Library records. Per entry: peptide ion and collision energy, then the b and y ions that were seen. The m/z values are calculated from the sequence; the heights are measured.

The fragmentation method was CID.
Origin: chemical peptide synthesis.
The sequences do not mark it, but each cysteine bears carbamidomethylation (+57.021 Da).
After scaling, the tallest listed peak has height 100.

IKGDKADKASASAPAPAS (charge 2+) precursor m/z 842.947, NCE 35
242.1863	1	b2
274.1397	27	y3
299.2078	1	b3
345.1768	3	y4
414.2347	7	b4
442.2296	33	y5
464.2665	1	b9^2+
479.2536	1	y11^2+
513.2667	13	y6
542.3297	6	b5
543.3011	2	b11^2+
572.2856	1	y13^2+
586.8171	1	b12^2+
600.2988	4	y7
613.3668	6	b6
622.3357	8	b13^2+
636.3331	1	y14^2+
670.8621	7	b14^2+
671.3359	7	y8
693.8466	1	y15^2+
706.3806	84	b15^2+
722.3574	14	y16^2+
728.3937	30	b7
754.9070	9	b16^2+
758.3679	5	y9
786.4048	7	y17^2+
790.4255	81	b17^2+
829.4050	2	y10
856.4887	8	b8
927.5258	12	b9
957.5000	23	y11
1014.5579	10	b10
1072.5270	8	y12
1085.5950	23	b11
1143.5641	9	y13
1172.6270	22	b12
1243.6641	100	b13
1271.6591	12	y14
1340.7168	3	b14
1386.6859	1	y15
1411.7540	59	b15
1443.7074	8	y16
1571.8024	1	y17

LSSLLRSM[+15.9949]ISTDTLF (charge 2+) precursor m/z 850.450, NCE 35
279.1703	4	y2
288.1554	1	b3
379.2320	1	b7^2+
380.2180	2	y3
401.2395	2	b4
495.2449	3	y4
509.2917	1	b9^2+
514.3235	3	b5
552.8077	2	b10^2+
593.7922	3	y10^2+
596.2926	5	y5
603.3315	3	b11^2+
660.8450	10	b12^2+
670.4246	36	b6
683.3246	13	y6
706.8763	4	y12^2+
711.3689	84	b13^2+
750.3923	34	y13^2+
757.4567	6	b7
767.9109	78	b14^2+
793.9084	1	y14^2+
796.4087	10	y7
904.4921	30	b8
943.4441	2	y8
1017.5761	100	b9
1030.4762	11	y9
1104.6082	26	b10
1186.5773	12	y10
1205.6559	22	b11
1299.6613	5	y11
1320.6827	19	b12
1412.7454	1	y12
1421.7305	17	b13
1499.7775	1	y13
1534.8146	1	b14
1586.8094	1	y14

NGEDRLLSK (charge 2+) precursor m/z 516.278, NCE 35
147.1128	2	y1
172.0717	5	b2
234.1448	38	y2
301.1143	13	b3
308.7107	5	y5^2+
343.1668	1	b6^2+
347.2289	8	y3
366.2242	11	y6^2+
399.7089	2	b7^2+
416.1412	18	b4
430.7455	8	y7^2+
443.2249	3	b8^2+
459.2562	48	y8^2+
460.3130	8	y4
572.2423	8	b5
616.4141	43	y5
685.3264	16	b6
731.4410	33	y6
798.4105	100	b7
860.4836	8	y7
885.4424	45	b8
917.5051	5	y8

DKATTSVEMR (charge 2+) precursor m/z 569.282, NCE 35
175.1190	4	y1
244.1292	17	b2
259.1345	1	b5^2+
302.6505	1	b6^2+
306.1594	30	y2
311.1549	1	y5^2+
315.1663	16	b3
352.1847	1	b7^2+
412.2025	2	y7^2+
416.2140	11	b4
435.2020	7	y3
447.7211	8	y8^2+
482.2262	2	b9^2+
511.7686	62	y9^2+
517.2617	12	b5
534.2704	9	y4
604.2937	2	b6
621.3025	20	y5
703.3621	5	b7
722.3502	37	y6
823.3978	73	y7
832.4047	20	b8
894.4349	100	y8
963.4452	5	b9

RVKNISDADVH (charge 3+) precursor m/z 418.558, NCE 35
128.0762	1	y2^2+
128.5920	1	b2^2+
156.0768	25	y1
221.1082	1	y4^2+
249.6610	1	b4^2+
255.1452	48	y2
256.1768	9	b2
278.6217	1	y5^2+
306.2030	8	b5^2+
322.1377	1	y6^2+
349.7190	7	b6^2+
370.1721	3	y3
378.6798	1	y7^2+
384.2718	10	b3
407.2325	24	b7^2+
435.7012	1	y8^2+
441.2092	9	y4
442.7511	4	b8^2+
498.3147	6	b4
499.7487	6	y9^2+
500.2645	100	b9^2+
549.7988	14	b10^2+
556.2361	14	y5
611.3987	3	b5
643.2682	20	y6
698.4308	1	b6
756.3522	1	y7
813.4577	1	b7
870.3952	1	y8
884.4948	1	b8
998.4902	1	y9
999.5218	1	b9
1097.5586	1	y10

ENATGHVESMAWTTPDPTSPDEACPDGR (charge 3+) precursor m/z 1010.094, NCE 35
305.6326	1	b6^2+
315.1299	1	b3
338.1476	1	y6^2+
347.1674	3	y3
355.1668	2	b7^2+
416.1776	3	b4
444.2201	29	y4
460.1823	4	y8^2+
473.1991	3	b5
508.7087	5	y9^2+
528.7244	4	b10^2+
552.2247	7	y10^2+
564.2429	5	b11^2+
604.2508	25	y5
610.2579	5	b6
651.2750	50	y12^2+
657.2826	12	b12^2+
675.2879	15	y6
707.8065	15	b13^2+
708.7885	10	y13^2+
709.3264	8	b7
757.3148	100	y14^2+
758.3303	29	b14^2+
804.3305	16	y7
806.8566	3	b15^2+
807.8387	57	y15^2+
838.3690	18	b8
858.3625	35	y16^2+
864.3701	25	b16^2+
912.8965	13	b17^2+
919.3574	5	y8
951.4022	32	y17^2+
963.4203	31	b18^2+
986.9207	29	y18^2+
1016.4102	41	y9
1052.4409	2	y19^2+
1055.4628	4	b20^2+
1056.4415	14	b10
1095.9569	7	y20^2+
1103.4423	28	y10
1112.9762	11	b21^2+
1127.4786	27	b11
1160.4783	5	y21^2+
1177.4976	23	b22^2+
1204.4899	19	y11
1210.0125	5	y22^2+
1213.0161	26	b23^2+
1278.5419	13	y23^2+
1293.0314	63	b24^2+
1301.5426	35	y12
1313.5579	37	b12
1341.5577	4	b25^2+
1393.0951	5	y26^2+
1399.0713	5	b26^2+
1414.6056	23	b13
1416.5696	6	y13
1427.5820	7	b27^2+
1450.1166	5	y27^2+
1513.6223	71	y14
1515.6533	41	b14
1612.7061	1	b15
1614.6700	12	y15
1715.7178	2	y16
1727.7330	11	b16
1901.7970	3	y17
1925.8334	1	b18

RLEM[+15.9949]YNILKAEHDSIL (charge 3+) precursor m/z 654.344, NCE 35
200.1212	1	b3^2+
245.1860	8	y2
270.1924	2	b2
292.6556	1	y5^2+
332.2180	2	y3
355.1705	4	b5^2+
357.1768	2	y6^2+
392.6954	1	y7^2+
399.2350	16	b3
412.1920	22	b6^2+
447.2449	7	y4
456.7429	5	y8^2+
468.7340	39	b7^2+
513.2849	7	y9^2+
525.2761	19	b8^2+
546.2704	21	b4
569.8270	2	y10^2+
584.3038	18	y5
589.3235	75	b9^2+
624.8421	15	b10^2+
626.8484	64	y11^2+
689.3634	18	b11^2+
708.3801	4	y12^2+
709.3338	7	b5
713.3464	5	y6
757.8928	45	b12^2+
784.3835	23	y7
815.4063	44	b13^2+
823.3767	33	b6
846.4191	4	y14^2+
858.9223	100	b14^2+
902.9611	4	y15^2+
912.4785	15	y8
915.4644	78	b15^2+
936.4608	39	b7
1025.5626	9	y9
1049.5448	16	b8
1138.6466	2	y10
1177.6398	2	b9
1377.7195	1	b11

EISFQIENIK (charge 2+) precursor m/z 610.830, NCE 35
243.1339	12	b2
260.1969	8	y2
330.1660	3	b3
372.7162	5	y6^2+
374.2398	33	y3
446.2504	17	y7^2+
477.2344	3	b4
489.7664	42	y8^2+
503.2824	100	y4
546.3084	2	y9^2+
605.2930	1	b5
616.3665	65	y5
718.3770	9	b6
744.4250	83	y6
847.4196	7	b7
891.4935	19	y7
961.4625	5	b8
978.5255	68	y8
1074.5466	7	b9
1091.6095	1	y9

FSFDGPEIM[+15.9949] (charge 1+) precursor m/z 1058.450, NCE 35
382.1761	1	b3
408.1799	1	y3
497.2031	3	b4
505.2327	34	y4
554.2245	1	b5
562.2542	57	y5
651.2773	1	b6
677.2811	21	y6
780.3199	20	b7
824.3495	33	y7
893.4039	100	b8
911.3815	3	y8

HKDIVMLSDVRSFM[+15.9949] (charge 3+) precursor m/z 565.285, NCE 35
166.0532	13	y1
191.0977	1	b3^2+
266.1612	1	b2
297.1739	5	b5^2+
313.1216	6	y2
328.1653	2	y5^2+
362.6942	19	b6^2+
381.1881	31	b3
385.6787	2	y6^2+
400.1537	7	y3
419.2362	75	b7^2+
429.1947	17	y7^2+
485.7368	18	y8^2+
494.2722	12	b4
520.2657	72	b9^2+
551.2570	14	y9^2+
556.2548	45	y4
569.7999	1	b10^2+
593.3406	20	b5
600.7912	2	y10^2+
655.3232	42	y5
657.3333	3	y11^2+
691.3665	36	b12^2+
724.3810	27	b6
764.9007	64	b13^2+
770.3502	56	y6
778.8942	1	y13^2+
837.4651	12	b7
857.3822	100	y7
924.4971	1	b8
970.4662	18	y8
1039.5240	2	b9
1101.5067	4	y9
1200.5752	1	y10

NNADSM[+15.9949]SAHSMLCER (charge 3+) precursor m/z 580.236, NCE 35
175.1190	1	y1
229.0931	12	b2
289.1418	1	y4^2+
300.1302	9	b3
304.1616	1	y2
354.6620	1	y5^2+
398.1780	5	y6^2+
415.1572	4	b4
464.1922	3	y3
466.7075	3	y7^2+
472.6800	9	b9^2+
502.1892	8	b5
502.2260	8	y8^2+
516.1960	12	b10^2+
577.2762	1	y4
581.7162	1	b11^2+
619.2598	20	y10^2+
638.2582	1	b12^2+
649.2246	1	b6
662.7758	38	y11^2+
708.3168	1	y5
720.2892	85	y12^2+
736.2567	4	b7
755.8078	100	y13^2+
782.7949	2	b14^2+
795.3488	3	y6
807.2938	1	b8
812.8293	4	y14^2+
932.4077	3	y7
944.3527	8	b9
1003.4448	1	y8
1031.3846	2	b10